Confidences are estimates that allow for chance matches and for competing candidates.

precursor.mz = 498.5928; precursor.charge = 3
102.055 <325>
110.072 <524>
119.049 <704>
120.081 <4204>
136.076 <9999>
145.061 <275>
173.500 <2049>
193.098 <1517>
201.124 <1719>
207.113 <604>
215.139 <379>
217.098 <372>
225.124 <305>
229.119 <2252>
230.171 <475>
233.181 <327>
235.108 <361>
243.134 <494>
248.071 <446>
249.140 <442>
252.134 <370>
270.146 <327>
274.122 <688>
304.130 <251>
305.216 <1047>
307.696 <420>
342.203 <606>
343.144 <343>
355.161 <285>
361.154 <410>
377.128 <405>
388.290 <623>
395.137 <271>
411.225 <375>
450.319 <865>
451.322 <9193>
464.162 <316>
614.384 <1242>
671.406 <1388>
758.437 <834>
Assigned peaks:
102.06	Imm-E
120.08	Imm-F
136.08	Imm-Y
145.06	internal SG
201.12	a2
207.11	internal SF-CO
215.14	internal EL-CO
217.10	internal SF-H2O
225.12	internal EL-H2O
229.12	b2
235.11	internal SF
243.13	internal EL
248.07	internal C[Carbamidomethyl]S
274.12	internal LC[Carbamidomethyl]
305.22	whole tag
307.70	y2++
342.20	b3
343.14	internal LC[Carbamidomethyl]S-H2O
361.15	internal LC[Carbamidomethyl]S
377.13	internal C[Carbamidomethyl]SF-H2O
395.14	internal C[Carbamidomethyl]SF
451.32	y1
614.38	y2
671.41	y3
758.44	y4
Match: VELC[Carbamidomethyl]SFSGYK[TMTpro]
Reliability: 99%
Monoisotopic mass: 1492.7557 Da | Intensity explained: 80% | Cleavages seen: 6 of 9 | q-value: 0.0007 | Neutral mass: 1492.757 Da

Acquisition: Organism of origin: Mus musculus. The peptides result from digestion with trypsin. Which instrument and fragmentation? Orbitrap Fusion and HCD.